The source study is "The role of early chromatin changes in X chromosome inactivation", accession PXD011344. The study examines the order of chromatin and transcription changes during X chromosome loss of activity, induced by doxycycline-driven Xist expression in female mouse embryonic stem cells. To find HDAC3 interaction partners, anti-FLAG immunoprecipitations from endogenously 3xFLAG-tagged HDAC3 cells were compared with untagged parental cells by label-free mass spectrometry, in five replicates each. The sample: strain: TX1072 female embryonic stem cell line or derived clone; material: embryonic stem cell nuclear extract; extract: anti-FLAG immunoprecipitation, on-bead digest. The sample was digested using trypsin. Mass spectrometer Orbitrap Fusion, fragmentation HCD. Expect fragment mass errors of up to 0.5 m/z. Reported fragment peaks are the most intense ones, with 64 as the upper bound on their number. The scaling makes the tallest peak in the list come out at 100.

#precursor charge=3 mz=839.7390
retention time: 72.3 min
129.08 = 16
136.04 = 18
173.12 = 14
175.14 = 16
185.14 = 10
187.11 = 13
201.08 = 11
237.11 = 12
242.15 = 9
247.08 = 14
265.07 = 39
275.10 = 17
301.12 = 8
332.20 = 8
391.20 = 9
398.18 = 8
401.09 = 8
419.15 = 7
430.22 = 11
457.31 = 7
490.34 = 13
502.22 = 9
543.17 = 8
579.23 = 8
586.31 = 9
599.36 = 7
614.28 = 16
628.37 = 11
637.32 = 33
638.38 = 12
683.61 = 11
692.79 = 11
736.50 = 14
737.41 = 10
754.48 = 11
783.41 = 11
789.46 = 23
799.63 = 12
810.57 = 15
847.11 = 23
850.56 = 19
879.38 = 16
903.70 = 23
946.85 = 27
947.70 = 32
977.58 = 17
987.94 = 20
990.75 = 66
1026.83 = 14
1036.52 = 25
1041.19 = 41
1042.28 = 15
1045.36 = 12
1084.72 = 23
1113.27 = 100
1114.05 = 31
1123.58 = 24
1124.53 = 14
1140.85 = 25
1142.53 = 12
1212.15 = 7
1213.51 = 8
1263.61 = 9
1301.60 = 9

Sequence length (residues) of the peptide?
Length: 23 residues.

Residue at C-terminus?
Residue: arginine (R).

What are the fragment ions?
136.04 (Imm-Y); 175.14 (y(1)); 265.07 (a(2)); 275.10 (b(2)-H2O); 332.20 (b(3)-H2O); 490.34 (y(4)); 637.32 (y(5)); 638.38 (y(5) 13C); 736.50 (y(6)); 789.46 (y(14)++); 847.11 (y(15)++); 850.56 (y(7)); 903.70 (y(16)++); 990.75 (y(18)++); 1036.52 (y(9)); 1041.19 (y(19)++); 1084.72 (y(20)++); 1113.27 (y(21)++); 1123.58 (y(10)); 1124.53 (y(10) 13C); 1263.61 (b(12)-H2O)

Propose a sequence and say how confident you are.
EYGSTSSIDRQGLSGENVFAMLR
How sure: 99%
Competing matches: none